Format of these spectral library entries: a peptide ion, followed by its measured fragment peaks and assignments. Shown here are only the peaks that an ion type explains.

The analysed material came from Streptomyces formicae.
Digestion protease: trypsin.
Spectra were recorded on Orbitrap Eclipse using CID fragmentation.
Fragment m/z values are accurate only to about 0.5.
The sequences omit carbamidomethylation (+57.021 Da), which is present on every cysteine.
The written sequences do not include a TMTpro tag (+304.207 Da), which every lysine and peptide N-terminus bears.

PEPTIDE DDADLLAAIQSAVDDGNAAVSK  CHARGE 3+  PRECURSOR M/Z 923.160
451.30 31 [y1]
538.34 96 [y2]
539.26 40 [y2 isotope]
545.43 31 [b8 2+]
637.43 45 [y3]
638.47 20 [y3 isotope]
708.46 33 [y4]
709.55 51 [b11 2+]
735.88 17 [b12-H2O 2+]
779.52 21 [y5]
794.81 24 [b13 2+]
947.57 20 [b6]
1018.59 24 [b7]
1030.98 100 [b18 2+]
1065.89 28 [b19 2+]
1089.55 24 [b8]
1090.54 18 [b8 isotope]
1116.03 72 [b20 2+]
1159.57 17 [b21 2+]
1180.56 27 [y9]
1181.60 18 [y9 isotope]
1202.64 38 [b9]
1203.67 31 [b9 isotope]
Match confidence: 0.99

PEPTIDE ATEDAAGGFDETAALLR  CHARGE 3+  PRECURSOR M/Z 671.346
288.23 43 [y2]
401.28 62 [y3]
472.30 70 [y4]
489.23 94 [b8 2+]
543.31 40 [y5]
562.74 57 [b9 2+]
575.23 31 [y11 2+]
610.75 26 [y12 2+]
644.36 26 [y6]
726.34 20 [b12-H2O 2+]
735.29 27 [b12 2+]
761.82 80 [b13-H2O 2+]
770.81 32 [b13 2+]
773.40 26 [y7]
792.41 41 [b5]
806.36 100 [b14 2+]
862.92 87 [b15 2+]
863.41 99 [b6]
888.48 77 [y8]
919.41 60 [b16 2+]
977.52 35 [b8]
1035.53 31 [y9]
1092.56 23 [y10]
1149.57 27 [y11]
Match confidence: 0.99